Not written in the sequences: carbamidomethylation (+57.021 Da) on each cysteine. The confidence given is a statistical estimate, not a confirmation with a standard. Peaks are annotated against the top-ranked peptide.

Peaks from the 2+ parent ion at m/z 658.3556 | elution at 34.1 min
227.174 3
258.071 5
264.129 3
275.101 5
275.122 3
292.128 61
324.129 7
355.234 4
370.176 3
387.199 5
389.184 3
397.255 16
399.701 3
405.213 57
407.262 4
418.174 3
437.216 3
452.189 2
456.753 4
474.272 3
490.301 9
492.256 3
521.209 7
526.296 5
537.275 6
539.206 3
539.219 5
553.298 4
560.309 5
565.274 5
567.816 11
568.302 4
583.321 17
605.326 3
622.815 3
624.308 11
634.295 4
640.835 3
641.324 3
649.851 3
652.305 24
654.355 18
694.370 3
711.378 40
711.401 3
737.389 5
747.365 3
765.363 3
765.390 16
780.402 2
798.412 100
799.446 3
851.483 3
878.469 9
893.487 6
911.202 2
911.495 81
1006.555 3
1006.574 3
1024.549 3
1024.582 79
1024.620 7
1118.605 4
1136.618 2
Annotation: int. LL 227.174, a2 264.129, b2-NH3 275.101, b2 292.128, int. GEH 324.129, int. QLL 355.234, b3-H2O 387.199, y3 397.255, b3 405.213, int. GEHL 437.216, y4 526.296, y11-H2O(2+) 567.816, y11-NH3(2+) 568.302, y5 583.321, b5 605.326, p-NH3(2+) 649.851, y6 654.355, y7 711.378, y8-H2O 780.402, y8 798.412, y9-H2O 893.487, y9 911.495, y10-H2O 1006.574, y10 1024.582
Sequence: YQLLSGAGEHLK (99%)
Calculated monoisotopic mass: 1314.6932 Da
Mass error: +2.6 ppm
Share of listed intensity explained: 73%
Bond coverage: 8 of 11
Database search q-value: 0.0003
Peptide ends: one end was not made by the enzyme
Stretches of unproven order: Y1-Q2, H10-K12

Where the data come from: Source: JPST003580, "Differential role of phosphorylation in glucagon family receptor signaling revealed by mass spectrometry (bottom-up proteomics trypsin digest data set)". The sample derives from Homo sapiens. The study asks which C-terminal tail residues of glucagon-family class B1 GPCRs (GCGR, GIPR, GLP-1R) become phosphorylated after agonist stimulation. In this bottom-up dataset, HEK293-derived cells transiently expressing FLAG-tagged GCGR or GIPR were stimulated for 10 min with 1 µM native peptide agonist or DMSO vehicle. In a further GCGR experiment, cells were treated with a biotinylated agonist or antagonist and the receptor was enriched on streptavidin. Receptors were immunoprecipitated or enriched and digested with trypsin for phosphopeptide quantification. The sample: strain: FreeStyle 293-F; material: cells; treatment: vehicle (DMSO); time: 10 min. The protease here was trypsin.